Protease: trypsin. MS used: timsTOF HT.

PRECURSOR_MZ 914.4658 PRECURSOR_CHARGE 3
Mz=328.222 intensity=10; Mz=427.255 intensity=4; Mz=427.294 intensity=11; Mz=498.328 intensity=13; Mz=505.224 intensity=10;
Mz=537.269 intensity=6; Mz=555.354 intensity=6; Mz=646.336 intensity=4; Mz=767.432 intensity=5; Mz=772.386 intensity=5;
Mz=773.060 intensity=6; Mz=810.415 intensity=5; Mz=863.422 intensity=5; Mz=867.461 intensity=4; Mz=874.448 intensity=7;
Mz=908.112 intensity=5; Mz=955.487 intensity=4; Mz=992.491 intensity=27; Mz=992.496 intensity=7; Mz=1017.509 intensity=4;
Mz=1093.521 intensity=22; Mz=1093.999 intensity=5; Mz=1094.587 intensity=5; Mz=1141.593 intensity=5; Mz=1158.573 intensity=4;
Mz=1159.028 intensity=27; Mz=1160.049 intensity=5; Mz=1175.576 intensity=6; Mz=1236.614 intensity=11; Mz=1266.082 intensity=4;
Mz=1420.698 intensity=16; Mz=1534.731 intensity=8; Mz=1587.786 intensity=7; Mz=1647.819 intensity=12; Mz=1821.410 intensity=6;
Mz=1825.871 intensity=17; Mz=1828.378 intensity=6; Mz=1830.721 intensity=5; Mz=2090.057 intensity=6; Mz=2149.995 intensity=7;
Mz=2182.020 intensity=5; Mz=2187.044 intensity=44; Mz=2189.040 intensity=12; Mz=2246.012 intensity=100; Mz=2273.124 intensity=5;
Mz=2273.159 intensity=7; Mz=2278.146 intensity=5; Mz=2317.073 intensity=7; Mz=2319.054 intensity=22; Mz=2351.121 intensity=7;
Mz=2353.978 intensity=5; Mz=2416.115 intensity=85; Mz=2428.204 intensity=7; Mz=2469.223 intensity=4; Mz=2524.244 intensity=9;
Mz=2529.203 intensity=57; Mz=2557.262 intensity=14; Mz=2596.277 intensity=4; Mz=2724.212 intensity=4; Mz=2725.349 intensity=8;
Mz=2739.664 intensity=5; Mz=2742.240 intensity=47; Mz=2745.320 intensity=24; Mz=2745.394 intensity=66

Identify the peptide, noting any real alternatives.
AIELKPDMANAHQ[+0.9840]NLVYTIIGDDAK (probable, 90%)

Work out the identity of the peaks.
{"b4": 427.26, "y5": 505.22, "b5": 555.35, "b12(2+)": 646.34, "b7": 767.43, "b17(2+)": 955.49, "y10": 1094.59, "b13": 1420.70, "b14": 1534.73, "y14": 1587.79, "b15": 1647.82, "y20": 2187.04, "y22": 2428.20, "b23": 2524.24, "y23": 2557.26}

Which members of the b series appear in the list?
b4, b5, b7, b12, b13, b14, b15, b17 and b23.